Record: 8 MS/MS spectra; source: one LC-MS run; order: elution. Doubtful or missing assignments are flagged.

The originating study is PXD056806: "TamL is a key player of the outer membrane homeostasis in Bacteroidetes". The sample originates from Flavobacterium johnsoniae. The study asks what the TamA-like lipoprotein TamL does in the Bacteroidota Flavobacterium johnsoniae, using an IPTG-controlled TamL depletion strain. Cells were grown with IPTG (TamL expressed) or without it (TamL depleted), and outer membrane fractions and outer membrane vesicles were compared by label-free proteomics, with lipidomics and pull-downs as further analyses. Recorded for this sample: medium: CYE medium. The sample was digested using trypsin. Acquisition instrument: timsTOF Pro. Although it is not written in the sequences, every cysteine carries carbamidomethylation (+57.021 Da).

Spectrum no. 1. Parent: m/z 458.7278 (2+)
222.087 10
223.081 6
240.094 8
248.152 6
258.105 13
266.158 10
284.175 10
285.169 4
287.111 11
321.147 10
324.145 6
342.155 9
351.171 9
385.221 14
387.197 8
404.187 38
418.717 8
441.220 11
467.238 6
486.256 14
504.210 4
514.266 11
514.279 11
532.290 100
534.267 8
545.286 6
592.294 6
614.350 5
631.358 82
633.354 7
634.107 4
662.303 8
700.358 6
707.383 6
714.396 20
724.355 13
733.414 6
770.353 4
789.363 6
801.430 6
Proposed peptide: DST(-h2o)VFTHK
Assignment confidence: 0.80
Alternatives: DS(-h2o)TVFTHK 0.05
The site of the modification is ambiguous.
Fragment annotation (top candidate):
m/z 284.18: y2
m/z 385.22: y3
m/z 514.28: y4-H2O
m/z 532.29: y4
m/z 631.36: y5
m/z 714.40: y6
m/z 770.35: b7
m/z 801.43: y7

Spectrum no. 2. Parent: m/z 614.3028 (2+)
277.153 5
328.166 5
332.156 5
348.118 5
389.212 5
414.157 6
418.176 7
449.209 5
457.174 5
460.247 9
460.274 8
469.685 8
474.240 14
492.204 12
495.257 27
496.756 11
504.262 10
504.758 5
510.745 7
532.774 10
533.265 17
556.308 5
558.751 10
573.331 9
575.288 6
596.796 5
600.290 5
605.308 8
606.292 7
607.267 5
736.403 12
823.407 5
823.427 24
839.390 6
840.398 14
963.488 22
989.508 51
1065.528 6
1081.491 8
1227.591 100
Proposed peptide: YGT(-h2o)TSYIANQK
Assignment confidence: 0.50
Alternatives: YGTT(-h2o)SYIANQK 0.40
The site of the modification is ambiguous.
Fragment annotation (top candidate):
m/z 389.21: y3
m/z 460.25: y4
m/z 492.20: b5
m/z 495.26: y9-H2O^2+
m/z 504.26: y9^2+
m/z 532.77: y10^2+
m/z 556.31: y5-NH3
m/z 573.33: y5
m/z 605.31: p-H2O^2+
m/z 736.40: y6
m/z 823.43: y7
m/z 839.39: b8
m/z 989.51: y9-H2O
m/z 1081.49: b10
m/z 1227.59: p

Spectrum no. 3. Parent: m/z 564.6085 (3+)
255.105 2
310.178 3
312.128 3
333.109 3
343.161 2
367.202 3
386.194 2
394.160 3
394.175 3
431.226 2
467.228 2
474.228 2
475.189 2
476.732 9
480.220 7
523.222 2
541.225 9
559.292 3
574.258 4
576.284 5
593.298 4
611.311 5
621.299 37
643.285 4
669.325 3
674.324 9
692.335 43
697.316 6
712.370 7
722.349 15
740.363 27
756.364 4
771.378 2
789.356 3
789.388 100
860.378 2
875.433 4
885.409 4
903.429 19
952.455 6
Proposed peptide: AKYFTEYPAGS(-h2o)GQYK
Assignment confidence: 0.35
Fragment annotation:
m/z 310.18: y2
m/z 386.19: y8-H2O^2+
m/z 394.16: int(TEY)
m/z 476.73: y9^2+
m/z 480.22: int(PAGS(-h2o)GQ)
m/z 611.31: b5
m/z 621.30: y6
m/z 674.32: y7-H2O
m/z 692.34: y7
m/z 712.37: a6
m/z 722.35: b6-H2O
m/z 740.36: b6
m/z 771.38: y8-H2O
m/z 789.39: y8
m/z 875.43: a7
m/z 885.41: b7-H2O
m/z 903.43: b7
m/z 952.46: y9

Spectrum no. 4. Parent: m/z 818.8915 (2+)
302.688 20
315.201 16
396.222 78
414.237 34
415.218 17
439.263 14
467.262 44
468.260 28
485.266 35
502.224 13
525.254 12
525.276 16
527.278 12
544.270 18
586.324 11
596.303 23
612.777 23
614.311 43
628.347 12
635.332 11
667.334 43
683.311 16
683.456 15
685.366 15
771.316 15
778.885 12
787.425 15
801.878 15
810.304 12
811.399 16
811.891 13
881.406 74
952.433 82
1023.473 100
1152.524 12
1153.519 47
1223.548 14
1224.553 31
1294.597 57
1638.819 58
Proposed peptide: ASLAAAEAANN(deam)QDYVK
Assignment confidence: 0.25
Alternatives: ASLAAAEAAN(deam)NQDYVK 0.20; ASLAAAEAANNQ(deam)DYVK 0.15
The site of the modification is ambiguous.
Fragment annotation (top candidate):
m/z 396.22: b5-H2O
m/z 414.24: b5
m/z 467.26: b6-H2O
m/z 485.27: b6
m/z 596.30: b7-H2O
m/z 614.31: b7
m/z 667.33: b8-H2O
m/z 683.31: y13^2+
m/z 881.41: y7
m/z 952.43: y8
m/z 1023.47: y9
m/z 1152.52: y10
m/z 1223.55: y11
m/z 1294.60: y12

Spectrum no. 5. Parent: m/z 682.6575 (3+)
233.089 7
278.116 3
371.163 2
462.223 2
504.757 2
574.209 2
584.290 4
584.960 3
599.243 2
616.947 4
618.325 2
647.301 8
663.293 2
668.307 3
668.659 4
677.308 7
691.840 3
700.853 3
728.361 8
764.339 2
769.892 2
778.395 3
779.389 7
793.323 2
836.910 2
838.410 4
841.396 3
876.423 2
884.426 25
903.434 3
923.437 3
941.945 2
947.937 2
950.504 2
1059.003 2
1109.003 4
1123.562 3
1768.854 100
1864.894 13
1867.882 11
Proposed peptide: YNPDTGYLN(deam)GEQYNIRK
Assignment confidence: 0.30
Alternatives: YNPDTGYLNGEQYN(deam)IRK 0.10; YNPDTGYLNGEQ(deam)YNIRK 0.05; YN(deam)PDTGYLNGEQYNIRK 0.05
The site of the modification is ambiguous.
Fragment annotation (top candidate):
m/z 278.12: b2
m/z 574.21: b5-NH3
m/z 618.33: y10^2+
m/z 647.30: int(PDTGYL)
m/z 728.36: y12^2+
m/z 769.89: y13-H2O^2+
m/z 793.32: b7-H2O
m/z 876.42: y15-NH3^2+
m/z 941.95: y16^2+
m/z 950.50: y7
m/z 1768.85: y15
m/z 1864.89: y16-H2O

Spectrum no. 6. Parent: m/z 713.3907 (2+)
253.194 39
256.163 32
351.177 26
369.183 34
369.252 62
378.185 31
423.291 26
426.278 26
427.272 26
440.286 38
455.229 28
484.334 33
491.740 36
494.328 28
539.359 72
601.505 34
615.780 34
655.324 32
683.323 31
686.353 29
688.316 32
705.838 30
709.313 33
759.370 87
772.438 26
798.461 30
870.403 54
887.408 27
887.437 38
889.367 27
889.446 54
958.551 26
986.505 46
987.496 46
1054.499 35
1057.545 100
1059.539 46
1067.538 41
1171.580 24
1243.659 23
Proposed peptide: AIALAVQNN(deam)QNLR
Assignment confidence: 0.25
Alternatives: AIALAVQNNQ(deam)NLR 0.20; AIALAVQNNQN(deam)LR 0.20; AIALAVQN(deam)NQNLR 0.15
The site of the modification is ambiguous.
Fragment annotation (top candidate):
m/z 256.16: b3
m/z 369.25: b4
m/z 440.29: b5
m/z 539.36: b6
m/z 759.37: y6
m/z 870.40: y7-NH3
m/z 887.44: y7
m/z 986.51: y8
m/z 1057.55: y9

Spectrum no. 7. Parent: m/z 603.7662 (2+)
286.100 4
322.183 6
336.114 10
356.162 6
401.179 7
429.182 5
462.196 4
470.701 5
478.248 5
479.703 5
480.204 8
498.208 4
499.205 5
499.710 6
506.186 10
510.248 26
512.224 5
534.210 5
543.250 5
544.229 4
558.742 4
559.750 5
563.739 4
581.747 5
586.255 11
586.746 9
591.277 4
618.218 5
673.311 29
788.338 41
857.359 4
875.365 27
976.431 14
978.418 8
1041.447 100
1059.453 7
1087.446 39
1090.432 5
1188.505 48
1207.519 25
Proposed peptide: FT(-h2o)TSDYGMFR
Assignment confidence: 0.80
Alternatives: FTT(-h2o)SDYGMFR 0.05
The site of the modification is ambiguous.
Fragment annotation (top candidate):
m/z 322.18: y2
m/z 401.18: b4-H2O
m/z 429.18: y7-H2O^2+
m/z 479.70: y8-H2O^2+
m/z 480.20: y8-NH3^2+
m/z 510.25: y4
m/z 534.21: b5
m/z 673.31: y5
m/z 788.34: y6
m/z 857.36: y7-H2O
m/z 875.37: y7
m/z 976.43: y8
m/z 1041.45: y9-H2O
m/z 1059.45: y9

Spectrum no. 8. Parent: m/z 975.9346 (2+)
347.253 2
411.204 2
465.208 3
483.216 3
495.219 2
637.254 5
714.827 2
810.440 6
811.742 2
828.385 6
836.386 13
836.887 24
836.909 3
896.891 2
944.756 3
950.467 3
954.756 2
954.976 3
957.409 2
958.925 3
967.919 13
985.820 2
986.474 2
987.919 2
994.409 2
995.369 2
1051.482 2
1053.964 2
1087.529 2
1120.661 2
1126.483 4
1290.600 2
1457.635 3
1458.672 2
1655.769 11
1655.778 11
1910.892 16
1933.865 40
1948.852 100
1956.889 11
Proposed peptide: YDPFNNN(deam)QM(ox)YSVNSIK
Assignment confidence: 0.20
Alternatives: YDPFNN(deam)NQM(ox)YSVNSIK 0.20; YDPFNNNQ(deam)M(ox)YSVNSIK 0.15
The site of the modification is ambiguous.
Fragment annotation (top candidate):
m/z 637.25: b5
m/z 714.83: y12^2+
m/z 810.44: y7
m/z 828.39: y14-NH3^2+
m/z 836.89: y14^2+
m/z 994.41: b8
m/z 1655.77: y14-NH3